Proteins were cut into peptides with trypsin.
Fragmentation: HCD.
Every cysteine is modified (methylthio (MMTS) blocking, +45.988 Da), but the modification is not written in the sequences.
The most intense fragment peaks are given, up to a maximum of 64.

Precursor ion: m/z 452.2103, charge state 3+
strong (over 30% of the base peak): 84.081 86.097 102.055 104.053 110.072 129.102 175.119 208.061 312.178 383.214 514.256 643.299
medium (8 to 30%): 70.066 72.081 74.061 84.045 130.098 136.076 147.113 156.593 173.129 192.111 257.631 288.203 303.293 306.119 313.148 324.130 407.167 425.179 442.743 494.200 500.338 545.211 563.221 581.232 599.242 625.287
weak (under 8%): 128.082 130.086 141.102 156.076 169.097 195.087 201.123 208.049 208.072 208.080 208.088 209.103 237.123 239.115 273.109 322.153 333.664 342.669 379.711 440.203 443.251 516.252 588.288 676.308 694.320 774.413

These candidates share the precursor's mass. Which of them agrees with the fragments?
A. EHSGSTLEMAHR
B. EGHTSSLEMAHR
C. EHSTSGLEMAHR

Answer: B
b and y ions that find a matching peak: 10 for A, 13 for B and 10 for C.

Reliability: very strong, 99%
Peaks accounted for:
86.097 imm(L/I)
514.256 y4
175.119 y1
102.055 a1
383.214 y3
110.072 imm(H)
104.053 imm(M)
643.299 y5
312.178 y2
84.045 imm(E-H2O)
581.232 b6-H2O
173.129 internal SL-CO
313.148 y5-H2O(2+)
257.631 y4(2+)
407.167 b4-H2O
74.061 imm(T)
625.287 y5-H2O
599.242 b6
324.130 b3
156.593 y2(2+)
192.111 y3(2+)
425.179 b4
494.200 b5-H2O
306.119 b3-H2O
195.087 internal GH
694.320 b7-H2O
239.115 internal HT
209.103 internal AH
322.153 y5(2+)
516.252 y9(2+)
201.123 internal SL